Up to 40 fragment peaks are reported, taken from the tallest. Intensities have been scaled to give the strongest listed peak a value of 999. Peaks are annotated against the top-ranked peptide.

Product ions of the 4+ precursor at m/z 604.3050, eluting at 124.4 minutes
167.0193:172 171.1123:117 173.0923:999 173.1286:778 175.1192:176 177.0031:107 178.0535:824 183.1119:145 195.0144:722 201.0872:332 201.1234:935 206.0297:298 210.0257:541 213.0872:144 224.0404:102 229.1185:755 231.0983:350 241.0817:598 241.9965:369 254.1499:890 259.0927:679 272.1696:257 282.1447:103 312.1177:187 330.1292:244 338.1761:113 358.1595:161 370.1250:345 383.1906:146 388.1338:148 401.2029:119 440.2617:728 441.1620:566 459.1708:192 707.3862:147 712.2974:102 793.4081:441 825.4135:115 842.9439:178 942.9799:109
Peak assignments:
173.0923: b2
254.1499: b3-18
312.1177: internal-EEA-18
330.1292: internal-EEA
358.1595: internal-VEE
370.1250: internal-EEE-18
383.1906: b4-18
388.1338: internal-EEE
401.2029: b4
440.2617: y4
459.1708: internal-EEEA
707.3862: y13^2+
793.4081: y15^2+
842.9439: y16^2+
942.9799: y18^2+
Candidate: ATVEEEAVGDLVDRMSSGKPPRA
Est. probability: 90%
PTMs: none
Monoisotopic mass: 2413.1907 Da
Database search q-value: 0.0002
Neutral mass: 2413.191 Da
Order not shown by the fragments: A1-T2, V3-E4, E6-A7, G9-D10, L11-K19, P20-A23

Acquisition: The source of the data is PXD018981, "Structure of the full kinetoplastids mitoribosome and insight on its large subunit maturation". Species in the dataset: Leishmania tarentolae and Trypanosoma cruzi cruzi. The proteins underwent trypsin digestion. Mass spectrometer: Q Exactive.